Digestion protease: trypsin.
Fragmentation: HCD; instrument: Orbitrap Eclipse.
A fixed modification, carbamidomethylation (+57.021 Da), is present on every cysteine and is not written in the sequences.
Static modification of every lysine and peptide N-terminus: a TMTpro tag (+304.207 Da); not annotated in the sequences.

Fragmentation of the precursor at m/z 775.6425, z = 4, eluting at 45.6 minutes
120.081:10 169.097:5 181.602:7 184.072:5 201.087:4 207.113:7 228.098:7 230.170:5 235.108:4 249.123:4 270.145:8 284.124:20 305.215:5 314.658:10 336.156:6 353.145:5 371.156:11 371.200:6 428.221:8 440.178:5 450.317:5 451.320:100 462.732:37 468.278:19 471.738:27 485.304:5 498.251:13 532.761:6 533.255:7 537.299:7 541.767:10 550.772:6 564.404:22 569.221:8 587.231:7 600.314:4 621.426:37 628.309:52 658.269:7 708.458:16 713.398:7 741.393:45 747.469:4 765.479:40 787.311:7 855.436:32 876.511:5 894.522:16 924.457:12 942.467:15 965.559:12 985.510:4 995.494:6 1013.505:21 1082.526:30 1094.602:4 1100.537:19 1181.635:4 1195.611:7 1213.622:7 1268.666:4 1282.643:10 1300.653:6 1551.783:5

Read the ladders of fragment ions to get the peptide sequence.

Precursor m/z 775.6425, charge 4+, neutral mass 3098.541 Da.

y-ion series, C-terminus onward, starting at 19.018 (water plus a proton):
y1 451.320: +432.302 = K(+304.21)
y2 564.404: +113.084 = L/I
y3 621.426: +57.022 = G
y4 708.458: +87.032 = S
y5 765.479: +57.021 = G
y6 894.522: +129.043 = E
y7 965.559: +71.037 = A
y8 1094.602: +129.043 = E
y9 1181.635: +87.033 = S
y10 1268.666: +87.031 = S
y ion 1551.783: +283.117 = a gap consistent with P + W
MH+ - last y ion: 1547.77 = residues not identified by this step

b-ion ladder, read starting at the N-terminus, from a single proton (1.007):
b1 468.278: +467.271 = Y with the terminal +304.21
b2 628.309: +160.031 = C(+57.02)
b3 741.393: +113.084 = L/I
b4 855.436: +114.043 = N
b5 942.467: +87.031 = S
b6 1013.505: +71.038 = A
b7 1100.537: +87.032 = S
b8 1213.622: +113.085 = L/I
b9 1300.653: +87.031 = S

The complement of y 1551.783 lies 248.12 from b 1300.653: a gap consistent with F + T

So far the sequence reads YCLNSASLS<gap 248.12><gap 283.117>SSEAEGSGLK, with masses in place of the unread parts. Any L could be I.

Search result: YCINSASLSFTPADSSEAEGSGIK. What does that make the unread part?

The gap of 248.12 is FT, calculated 248.116.
The gap of 283.117 is PAD, calculated 283.117.
Peptide mass: 3098.536 Da (calculated).

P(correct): 0.99
Explained peaks:
* 120.081 = immonium F
* 169.097 = int(PA)
* 201.087 = int(EA)
* 207.113 = int(SF-CO)
* 235.108 = int(SF)
* 249.123 = int(FT)
* 270.145 = int(TPA)
* 284.124 = int(PAD)
* 305.215 = whole tag
* 336.156 = int(SFT)
* 371.156 = int(PADS)
* 451.320 = y(1)
* 468.278 = b(1)
* 564.404 = y(2)
* 587.231 = int(PADSSE)
* 600.314 = a(2)
* 621.426 = y(3)
* 628.309 = b(2)
* 708.458 = y(4)
* 713.398 = a(3)
* 741.393 = b(3)
* 747.469 = y(5)-H2O
* 765.479 = y(5)
* 855.436 = b(4)
* 876.511 = y(6)-H2O
* 894.522 = y(6)
* 924.457 = b(5)-H2O
* 942.467 = b(5)
* 965.559 = y(7)
* 985.510 = a(6)
* 995.494 = b(6)-H2O
* 1013.505 = b(6)
* 1082.526 = b(7)-H2O
* 1094.602 = y(8)
* 1100.537 = b(7)
* 1181.635 = y(9)
* 1195.611 = b(8)-H2O
* 1213.622 = b(8)
* 1268.666 = y(10)
* 1282.643 = b(9)-H2O
* 1300.653 = b(9)
* 1551.783 = y(13)